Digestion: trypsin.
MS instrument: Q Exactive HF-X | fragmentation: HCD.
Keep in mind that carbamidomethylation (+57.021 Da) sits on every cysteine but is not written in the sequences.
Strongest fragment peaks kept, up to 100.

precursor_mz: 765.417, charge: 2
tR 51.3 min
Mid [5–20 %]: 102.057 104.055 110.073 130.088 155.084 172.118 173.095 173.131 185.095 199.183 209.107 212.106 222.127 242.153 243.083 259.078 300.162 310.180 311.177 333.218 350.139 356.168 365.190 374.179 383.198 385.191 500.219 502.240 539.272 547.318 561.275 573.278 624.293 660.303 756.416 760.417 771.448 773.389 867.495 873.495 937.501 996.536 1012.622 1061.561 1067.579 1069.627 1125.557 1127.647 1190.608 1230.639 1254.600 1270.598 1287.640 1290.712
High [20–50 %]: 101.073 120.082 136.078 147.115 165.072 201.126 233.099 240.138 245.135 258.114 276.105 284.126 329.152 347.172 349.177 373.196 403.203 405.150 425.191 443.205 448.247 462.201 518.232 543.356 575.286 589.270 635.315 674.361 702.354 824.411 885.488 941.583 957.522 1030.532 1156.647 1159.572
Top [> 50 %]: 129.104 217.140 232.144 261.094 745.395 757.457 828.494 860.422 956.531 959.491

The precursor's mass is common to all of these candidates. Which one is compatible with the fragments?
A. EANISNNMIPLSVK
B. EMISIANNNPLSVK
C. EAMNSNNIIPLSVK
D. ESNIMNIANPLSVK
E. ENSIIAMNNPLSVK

B, EMISIANNNPLSVK. Looking at matched b and y ions, we get 3 for A, 9 for B, 3 for C, 3 for D and 4 for E.

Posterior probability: 99%
Annotated peaks:
261.094 b2
956.531 y9
129.104 y1-H2O
147.115 y1
1156.647 y11
233.099 a2
443.205 b4-H2O
543.356 y5
885.488 y8
333.218 y3
130.088 y1-NH3
104.055 Imm-M
374.179 b3
356.168 b3-H2O
102.057 a1
756.416 precursor-H2O++
243.083 b2-H2O
771.448 y7
Looks chimeric with: ATEYAETLLTEYK, 2+, precursor 766.39. Ions: b2 173.095, y2 310.180, y7 867.495, y8 996.536, y9 1067.579, y10 1230.639